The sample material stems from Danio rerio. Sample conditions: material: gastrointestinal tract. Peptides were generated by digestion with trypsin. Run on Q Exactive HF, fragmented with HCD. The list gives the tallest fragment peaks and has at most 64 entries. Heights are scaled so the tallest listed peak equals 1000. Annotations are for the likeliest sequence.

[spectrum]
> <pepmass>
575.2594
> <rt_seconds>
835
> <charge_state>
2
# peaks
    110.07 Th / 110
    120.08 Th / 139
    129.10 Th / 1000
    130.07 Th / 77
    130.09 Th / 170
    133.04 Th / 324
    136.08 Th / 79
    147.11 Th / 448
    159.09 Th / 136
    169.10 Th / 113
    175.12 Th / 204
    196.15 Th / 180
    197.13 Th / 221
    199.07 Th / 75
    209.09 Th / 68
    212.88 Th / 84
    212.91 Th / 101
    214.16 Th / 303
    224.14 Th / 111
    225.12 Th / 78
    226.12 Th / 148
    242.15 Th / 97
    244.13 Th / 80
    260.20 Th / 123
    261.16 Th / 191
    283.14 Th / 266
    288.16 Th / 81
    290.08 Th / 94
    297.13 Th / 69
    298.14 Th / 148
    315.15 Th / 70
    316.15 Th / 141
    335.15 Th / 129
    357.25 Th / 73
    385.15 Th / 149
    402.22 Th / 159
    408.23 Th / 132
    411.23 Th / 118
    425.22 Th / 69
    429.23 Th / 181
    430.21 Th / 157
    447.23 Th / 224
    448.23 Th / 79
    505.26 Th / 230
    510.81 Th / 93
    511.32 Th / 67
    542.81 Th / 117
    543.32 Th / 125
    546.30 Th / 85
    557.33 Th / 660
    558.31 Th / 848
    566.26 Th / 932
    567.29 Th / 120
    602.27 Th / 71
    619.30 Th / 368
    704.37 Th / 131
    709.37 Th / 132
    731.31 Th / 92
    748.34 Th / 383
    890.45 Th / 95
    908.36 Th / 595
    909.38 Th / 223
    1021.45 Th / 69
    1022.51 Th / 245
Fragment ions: 133.04 is imm(C(cam)), 175.12 is y1, 214.16 is a2, 224.14 is b2-H2O, 225.12 is b2-NH3, 242.15 is b2, 335.15 is y2, 385.15 is b3-NH3, 448.23 is y3, 505.26 is y4, 566.26 is p-H2O++, 602.27 is y5-NH3, 619.30 is y5, 731.31 is y6-NH3, 748.34 is y6, 908.36 is y7, 1021.45 is y8
Best hit: QLC[Carbamidomethyl]ENGLC[Carbamidomethyl]R (high)
Chemical formula: C44H76N16O16S2; Theoretical neutral mass: 1148.5067 Da; Mass error: -2.1 ppm; Source protein: Fibrillin-1 (fbn1, A0AC58HW06); Species: Danio rerio; Measured neutral mass: 1148.504 Da; Order taken from the database: none
Likely co-fragmented peptide: KNAQYVWNK, 2+, precursor 575.80. Ions: 147.11 is y1, 261.16 is y2, 447.23 is y3, 546.30 is y4, 704.37 is b6, 709.37 is y5, 890.45 is b7, 1022.51 is y8